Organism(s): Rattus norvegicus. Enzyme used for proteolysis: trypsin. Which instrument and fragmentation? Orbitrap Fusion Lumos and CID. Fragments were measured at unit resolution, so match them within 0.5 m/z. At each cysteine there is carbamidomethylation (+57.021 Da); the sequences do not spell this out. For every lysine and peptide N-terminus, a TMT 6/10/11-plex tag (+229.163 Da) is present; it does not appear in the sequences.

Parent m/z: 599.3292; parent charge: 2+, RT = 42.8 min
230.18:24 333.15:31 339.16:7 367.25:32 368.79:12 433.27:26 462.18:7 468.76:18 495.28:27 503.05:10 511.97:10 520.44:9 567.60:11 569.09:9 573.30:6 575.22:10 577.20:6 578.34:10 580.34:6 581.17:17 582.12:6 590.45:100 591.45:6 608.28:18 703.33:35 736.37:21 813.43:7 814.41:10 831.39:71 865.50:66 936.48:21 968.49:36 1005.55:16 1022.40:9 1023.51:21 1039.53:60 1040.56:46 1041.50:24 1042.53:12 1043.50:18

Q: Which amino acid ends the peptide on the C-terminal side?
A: R = arginine.

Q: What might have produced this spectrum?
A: HQLQEASR (high, 99%)

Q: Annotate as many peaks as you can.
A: 333.15 y3, 339.16 a1, 367.25 b1, 368.79 b4++, 433.27 b5++, 462.18 y4, 468.76 b6++, 495.28 b2, 573.30 y5-NH3, 580.34 a3, 590.45 p-H2O++, 608.28 b3, 703.33 y6, 736.37 b4, 813.43 y7-H2O, 814.41 y7-NH3, 831.39 y7, 865.50 b5, 936.48 b6, 1005.55 b7-H2O, 1023.51 b7

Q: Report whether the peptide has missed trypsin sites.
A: Count: 0.

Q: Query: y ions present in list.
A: y3, y4, y6 and y7.

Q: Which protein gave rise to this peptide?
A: Clustered mitochondria protein homolog (Cluh, A0A0U1RRV5), residues 1304 to 1311.

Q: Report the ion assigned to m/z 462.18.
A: Identity of m/z 462.18: y4 - the last 4 residues (EASR), charge 1+.